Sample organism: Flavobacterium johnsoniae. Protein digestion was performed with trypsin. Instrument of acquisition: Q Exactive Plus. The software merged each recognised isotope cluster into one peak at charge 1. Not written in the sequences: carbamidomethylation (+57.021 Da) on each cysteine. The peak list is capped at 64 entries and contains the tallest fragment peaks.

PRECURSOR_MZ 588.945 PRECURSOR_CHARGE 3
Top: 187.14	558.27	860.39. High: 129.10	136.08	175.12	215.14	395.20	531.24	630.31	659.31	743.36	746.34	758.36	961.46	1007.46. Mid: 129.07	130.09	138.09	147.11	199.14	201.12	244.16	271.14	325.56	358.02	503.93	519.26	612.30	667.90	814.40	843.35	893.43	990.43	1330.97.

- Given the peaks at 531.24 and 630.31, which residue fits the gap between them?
  The residue mass of valine (V) is 99.07, which matches the gap of 99.07.

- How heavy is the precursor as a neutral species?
  With 1.00728 as the proton mass, (m/z − 1.00728) × 3 = 1763.813 Da.

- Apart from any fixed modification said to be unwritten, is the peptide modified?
  None to report.

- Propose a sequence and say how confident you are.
  KTDDAVQFNSTYGYR - firm

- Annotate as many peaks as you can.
  136.08 imm(Y)
175.12 y1
395.20 y3
531.24 b5
558.27 y4
612.30 b6-H2O
630.31 b6
659.31 y5
746.34 y6
758.36 b7
843.35 y7-NH3
860.39 y7
990.43 y8-NH3
1007.46 y8

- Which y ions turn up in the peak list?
  y1, y3, y4, y5, y6, y7 and y8.

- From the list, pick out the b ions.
  b5, b6 and b7.

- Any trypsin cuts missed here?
  missed=1; after K1.